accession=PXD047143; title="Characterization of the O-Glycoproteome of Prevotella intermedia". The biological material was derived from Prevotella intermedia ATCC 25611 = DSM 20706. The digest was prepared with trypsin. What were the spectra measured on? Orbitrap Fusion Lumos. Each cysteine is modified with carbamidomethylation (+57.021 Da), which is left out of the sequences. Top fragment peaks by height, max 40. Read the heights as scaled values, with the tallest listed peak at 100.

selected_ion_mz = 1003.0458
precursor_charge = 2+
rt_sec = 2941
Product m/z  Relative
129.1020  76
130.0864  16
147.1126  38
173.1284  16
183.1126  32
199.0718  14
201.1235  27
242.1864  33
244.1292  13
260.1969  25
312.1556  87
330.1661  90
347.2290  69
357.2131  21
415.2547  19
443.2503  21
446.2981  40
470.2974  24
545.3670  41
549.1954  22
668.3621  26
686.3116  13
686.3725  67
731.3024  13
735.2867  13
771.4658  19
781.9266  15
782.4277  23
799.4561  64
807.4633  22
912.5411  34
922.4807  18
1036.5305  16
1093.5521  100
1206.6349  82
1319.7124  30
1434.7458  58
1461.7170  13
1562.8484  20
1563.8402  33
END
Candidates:
  LSEIKDILGNDFDVVSLK (99%)
PTMs: none
Precursor mass error: -0.4 ppm
Intensity explained: 94%
Cleavages seen: 15 of 17
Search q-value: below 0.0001
Measured neutral mass: 2004.077 Da
Order not fixed by the main ion series: L1-S2, F12-D13
Peak assignments:
129.1020,y1-18
130.0864,y1-17
147.1126,y1
173.1284,a2
183.1126,b2-18
201.1235,b2
242.1864,y2-18
244.1292,internal KD
260.1969,y2
312.1556,b3-18
330.1661,b3
347.2290,y3
357.2131,internal IKD
415.2547,a4
443.2503,b4
446.2981,y4
470.2974,internal IKDI
545.3670,y5
668.3621,b6-18
686.3725,b6
771.4658,a7
781.9266,y14(2+)
782.4277,b7-17
799.4561,b7
807.4633,y7
912.5411,b8
922.4807,y8
1036.5305,y9
1093.5521,y10
1206.6349,y11
1319.7124,y12
1434.7458,y13
1562.8484,y14
1563.8402,y14+i